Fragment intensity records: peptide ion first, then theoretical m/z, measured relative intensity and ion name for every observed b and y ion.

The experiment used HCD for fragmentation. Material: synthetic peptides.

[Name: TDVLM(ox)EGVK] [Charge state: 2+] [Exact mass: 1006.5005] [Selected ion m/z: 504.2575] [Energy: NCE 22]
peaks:
mz: 147.113, height: 17, annotation: y1
mz: 217.082, height: 100, annotation: b2
mz: 246.181, height: 3, annotation: y2
mz: 303.203, height: 7, annotation: y3
mz: 316.150, height: 50, annotation: b3
mz: 396.220, height: 36, annotation: y7++
mz: 429.234, height: 10, annotation: b4
mz: 432.245, height: 10, annotation: y4
mz: 453.734, height: 7, annotation: y8++
mz: 576.270, height: 4, annotation: b5
mz: 579.281, height: 49, annotation: y5
mz: 692.365, height: 100, annotation: y6
mz: 791.433, height: 88, annotation: y7
mz: 861.402, height: 8, annotation: b8
mz: 906.460, height: 13, annotation: y8

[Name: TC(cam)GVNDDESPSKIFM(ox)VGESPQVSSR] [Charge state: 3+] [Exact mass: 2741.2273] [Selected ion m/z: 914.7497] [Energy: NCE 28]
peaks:
mz: 175.119, height: 7, annotation: y1
mz: 262.086, height: 100, annotation: b2
mz: 262.151, height: 7, annotation: y2
mz: 319.107, height: 85, annotation: b3
mz: 337.185, height: 13, annotation: y6++
mz: 349.183, height: 25, annotation: y3
mz: 380.701, height: 5, annotation: y7++
mz: 418.175, height: 45, annotation: b4
mz: 448.251, height: 8, annotation: y4
mz: 523.267, height: 3, annotation: y10++
mz: 532.218, height: 11, annotation: b5
mz: 576.310, height: 5, annotation: y5
mz: 596.785, height: 5, annotation: y11++
mz: 645.767, height: 2, annotation: b12++
mz: 647.245, height: 11, annotation: b6
mz: 670.319, height: 7, annotation: y12++
mz: 673.363, height: 56, annotation: y6
mz: 702.309, height: 8, annotation: b13++
mz: 726.861, height: 1, annotation: y13++
mz: 760.395, height: 48, annotation: y7
mz: 762.272, height: 6, annotation: b7
mz: 775.843, height: 4, annotation: b14++
mz: 790.909, height: 7, annotation: y14++
mz: 834.425, height: 4, annotation: y15++
mz: 849.361, height: 6, annotation: b15++
mz: 882.951, height: 56, annotation: y16++
mz: 889.437, height: 22, annotation: y8
mz: 891.315, height: 5, annotation: b8
mz: 898.895, height: 4, annotation: b16++
mz: 926.467, height: 44, annotation: y17++
mz: 946.459, height: 100, annotation: y9
mz: 978.347, height: 6, annotation: b9
mz: 990.988, height: 24, annotation: y18++
mz: 1045.527, height: 42, annotation: y10
mz: 1048.502, height: 29, annotation: y19++
mz: 1106.015, height: 27, annotation: y20++
mz: 1162.432, height: 4, annotation: b11
mz: 1163.037, height: 82, annotation: y21++
mz: 1192.563, height: 20, annotation: y11
mz: 1212.571, height: 11, annotation: y22++
mz: 1241.082, height: 61, annotation: y23++
mz: 1290.527, height: 2, annotation: b12
mz: 1339.631, height: 20, annotation: y12
mz: 1403.611, height: 6, annotation: b13
mz: 1452.715, height: 7, annotation: y13
mz: 1550.679, height: 3, annotation: b14

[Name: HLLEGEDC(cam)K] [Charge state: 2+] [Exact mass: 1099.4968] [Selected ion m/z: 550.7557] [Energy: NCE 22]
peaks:
mz: 147.113, height: 5, annotation: y1
mz: 251.150, height: 84, annotation: b2
mz: 307.143, height: 69, annotation: y2
mz: 364.234, height: 10, annotation: b3
mz: 422.170, height: 5, annotation: y3
mz: 493.277, height: 9, annotation: b4
mz: 608.234, height: 12, annotation: y5
mz: 679.341, height: 6, annotation: b6
mz: 737.277, height: 17, annotation: y6
mz: 794.368, height: 63, annotation: b7
mz: 850.361, height: 100, annotation: y7
mz: 954.399, height: 7, annotation: b8
mz: 963.445, height: 28, annotation: y8

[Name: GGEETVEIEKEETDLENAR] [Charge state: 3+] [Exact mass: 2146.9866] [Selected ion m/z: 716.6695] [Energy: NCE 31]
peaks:
mz: 115.050, height: 15, annotation: b2
mz: 175.119, height: 21, annotation: y1
mz: 244.093, height: 29, annotation: b3
mz: 246.156, height: 4, annotation: y2
mz: 360.199, height: 14, annotation: y3
mz: 373.135, height: 10, annotation: b4
mz: 409.704, height: 4, annotation: y7++
mz: 474.183, height: 8, annotation: b5
mz: 489.242, height: 21, annotation: y4
mz: 602.326, height: 30, annotation: y5
mz: 602.794, height: 25, annotation: y10++
mz: 667.315, height: 18, annotation: y11++
mz: 717.353, height: 100, annotation: y6
mz: 723.857, height: 19, annotation: y12++
mz: 788.378, height: 41, annotation: y13++
mz: 815.378, height: 5, annotation: b8
mz: 818.400, height: 33, annotation: y7
mz: 837.913, height: 26, annotation: y14++
mz: 888.437, height: 34, annotation: y15++
mz: 947.443, height: 22, annotation: y8
mz: 952.958, height: 17, annotation: y16++
mz: 1017.479, height: 8, annotation: y17++
mz: 1076.485, height: 27, annotation: y9
mz: 1204.580, height: 28, annotation: y10
mz: 1333.623, height: 9, annotation: y11

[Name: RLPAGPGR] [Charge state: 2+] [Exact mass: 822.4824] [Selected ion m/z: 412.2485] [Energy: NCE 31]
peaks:
mz: 175.119, height: 100, annotation: y1
mz: 232.140, height: 6, annotation: y2
mz: 270.192, height: 16, annotation: b2
mz: 277.656, height: 15, annotation: y6++
mz: 386.215, height: 7, annotation: y4
mz: 495.304, height: 32, annotation: b5
mz: 554.305, height: 51, annotation: y6
mz: 649.378, height: 19, annotation: b7
mz: 667.389, height: 32, annotation: y7

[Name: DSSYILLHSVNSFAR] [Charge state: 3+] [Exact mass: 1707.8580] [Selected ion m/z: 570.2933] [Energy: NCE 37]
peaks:
mz: 175.119, height: 17, annotation: y1
mz: 203.066, height: 17, annotation: b2
mz: 246.156, height: 3, annotation: y2
mz: 290.098, height: 3, annotation: b3
mz: 393.224, height: 4, annotation: y3
mz: 459.233, height: 60, annotation: y8++
mz: 480.257, height: 9, annotation: y4
mz: 515.775, height: 14, annotation: y9++
mz: 572.317, height: 14, annotation: y10++
mz: 594.299, height: 28, annotation: y5
mz: 628.859, height: 12, annotation: y11++
mz: 693.368, height: 27, annotation: y6
mz: 710.391, height: 4, annotation: y12++
mz: 753.907, height: 4, annotation: y13++
mz: 780.400, height: 100, annotation: y7
mz: 797.423, height: 2, annotation: y14++
mz: 917.459, height: 73, annotation: y8
mz: 1030.543, height: 28, annotation: y9
mz: 1143.627, height: 17, annotation: y10
mz: 1256.711, height: 4, annotation: y11

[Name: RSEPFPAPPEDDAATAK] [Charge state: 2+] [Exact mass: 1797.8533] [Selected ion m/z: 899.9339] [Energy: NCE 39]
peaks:
mz: 147.113, height: 29, annotation: y1
mz: 218.150, height: 25, annotation: y2
mz: 244.140, height: 4, annotation: b2
mz: 319.198, height: 17, annotation: y3
mz: 373.183, height: 22, annotation: b3
mz: 390.235, height: 7, annotation: y4
mz: 441.727, height: 3, annotation: b8++
mz: 461.272, height: 7, annotation: y5
mz: 470.236, height: 3, annotation: b4
mz: 507.741, height: 1, annotation: y10++
mz: 576.299, height: 3, annotation: y6
mz: 617.304, height: 32, annotation: b5
mz: 691.326, height: 2, annotation: y7
mz: 705.320, height: 2, annotation: b13++
mz: 714.357, height: 9, annotation: b6
mz: 785.394, height: 100, annotation: b7
mz: 882.447, height: 5, annotation: b8
mz: 917.421, height: 3, annotation: y9
mz: 1014.474, height: 10, annotation: y10
mz: 1108.542, height: 7, annotation: b10
mz: 1223.569, height: 15, annotation: b11
mz: 1338.596, height: 33, annotation: b12
mz: 1409.633, height: 5, annotation: b13
mz: 1480.670, height: 3, annotation: b14
mz: 1581.718, height: 1, annotation: b15

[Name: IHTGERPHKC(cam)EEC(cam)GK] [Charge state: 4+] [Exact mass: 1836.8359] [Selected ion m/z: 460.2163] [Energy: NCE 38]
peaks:
mz: 147.113, height: 59, annotation: y1
mz: 204.134, height: 50, annotation: y2
mz: 251.150, height: 69, annotation: b2
mz: 364.165, height: 100, annotation: y3
mz: 493.208, height: 49, annotation: y4
mz: 572.747, height: 24, annotation: y9++
mz: 622.250, height: 23, annotation: y5
mz: 743.830, height: 35, annotation: y12++
mz: 782.281, height: 42, annotation: y6
mz: 794.354, height: 26, annotation: y13++

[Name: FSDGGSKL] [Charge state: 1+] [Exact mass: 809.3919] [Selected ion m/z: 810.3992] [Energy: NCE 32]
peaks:
mz: 235.108, height: 19, annotation: b2
mz: 260.197, height: 100, annotation: y2
mz: 347.229, height: 40, annotation: y3
mz: 404.250, height: 26, annotation: y4
mz: 461.272, height: 91, annotation: y5
mz: 464.178, height: 27, annotation: b5
mz: 551.210, height: 21, annotation: b6
mz: 576.299, height: 57, annotation: y6
mz: 663.331, height: 37, annotation: y7
mz: 679.305, height: 24, annotation: b7

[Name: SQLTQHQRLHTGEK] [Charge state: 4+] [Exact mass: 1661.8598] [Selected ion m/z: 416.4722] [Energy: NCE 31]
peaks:
mz: 147.113, height: 32, annotation: y1
mz: 216.098, height: 70, annotation: b2
mz: 217.616, height: 3, annotation: y4++
mz: 276.155, height: 4, annotation: y2
mz: 286.145, height: 1, annotation: y5++
mz: 323.514, height: 1, annotation: y8+++
mz: 327.174, height: 1, annotation: b8+++
mz: 329.182, height: 4, annotation: b3
mz: 333.177, height: 19, annotation: y3
mz: 342.687, height: 1, annotation: y6++
mz: 369.200, height: 11, annotation: y9+++
mz: 410.555, height: 1, annotation: b10+++
mz: 411.886, height: 5, annotation: y10+++
mz: 420.738, height: 12, annotation: y7++
mz: 430.230, height: 1, annotation: b4
mz: 434.225, height: 34, annotation: y4
mz: 445.569, height: 56, annotation: y11+++
mz: 463.244, height: 2, annotation: b12+++
mz: 483.264, height: 73, annotation: y12+++
mz: 484.767, height: 46, annotation: y8++
mz: 490.257, height: 2, annotation: b8++
mz: 553.297, height: 100, annotation: y9++
mz: 571.283, height: 10, annotation: y5
mz: 615.329, height: 1, annotation: b10++
mz: 617.326, height: 44, annotation: y10++
mz: 667.850, height: 75, annotation: y11++
mz: 684.367, height: 7, annotation: y6
mz: 694.363, height: 3, annotation: b12++
mz: 724.392, height: 2, annotation: y12++
mz: 840.469, height: 4, annotation: y7
mz: 968.527, height: 4, annotation: y8
mz: 979.507, height: 1, annotation: b8
mz: 1105.586, height: 2, annotation: y9